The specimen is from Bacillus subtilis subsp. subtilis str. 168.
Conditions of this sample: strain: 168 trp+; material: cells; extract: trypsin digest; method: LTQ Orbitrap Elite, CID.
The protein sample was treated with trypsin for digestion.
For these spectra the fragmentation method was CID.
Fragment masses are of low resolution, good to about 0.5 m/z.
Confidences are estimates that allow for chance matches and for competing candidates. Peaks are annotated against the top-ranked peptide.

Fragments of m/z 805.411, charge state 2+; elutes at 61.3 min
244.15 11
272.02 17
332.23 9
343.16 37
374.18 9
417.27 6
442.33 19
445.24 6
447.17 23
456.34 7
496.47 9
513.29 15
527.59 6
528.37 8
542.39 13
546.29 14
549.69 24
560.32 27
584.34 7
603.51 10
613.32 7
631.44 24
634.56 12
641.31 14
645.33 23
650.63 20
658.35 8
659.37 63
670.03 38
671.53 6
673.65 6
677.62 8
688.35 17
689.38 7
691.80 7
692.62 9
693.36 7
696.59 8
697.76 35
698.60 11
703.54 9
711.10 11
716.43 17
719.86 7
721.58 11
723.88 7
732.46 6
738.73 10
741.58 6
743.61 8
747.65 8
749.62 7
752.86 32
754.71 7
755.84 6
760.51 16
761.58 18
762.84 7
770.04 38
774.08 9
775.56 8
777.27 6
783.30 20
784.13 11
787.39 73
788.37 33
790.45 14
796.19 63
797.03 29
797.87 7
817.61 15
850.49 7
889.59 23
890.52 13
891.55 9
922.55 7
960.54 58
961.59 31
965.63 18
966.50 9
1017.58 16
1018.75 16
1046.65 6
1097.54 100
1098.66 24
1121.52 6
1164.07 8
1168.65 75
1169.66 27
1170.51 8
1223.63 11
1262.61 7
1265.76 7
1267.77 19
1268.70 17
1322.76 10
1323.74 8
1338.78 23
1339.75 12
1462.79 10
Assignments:
a2	244.15
b2	272.02
b3	343.16
b4	442.33
y7 2+	445.24
b5	513.29
y11 2+	634.56
y5	645.33
b6	650.63
y12 2+	670.03
b7-H2O	703.54
b7	721.58
y6	760.51
precursor-H2O 2+	796.19
b8	850.49
y7	889.59
y7 isotope	890.52
y8	960.54
y8 isotope	961.59
b9	965.63
b9 isotope	966.50
y9	1097.54
y9 isotope	1098.66
y10	1168.65
y10 isotope	1169.66
b11	1223.63
y11	1267.77
y11 isotope	1268.70
b12	1322.76
b12 isotope	1323.74
y12	1338.78
y12 isotope	1339.75
ID: [Carbamidomethyl]-TIAVAHAEDEEVIR (about even)
Measured neutral mass: 1608.807 Da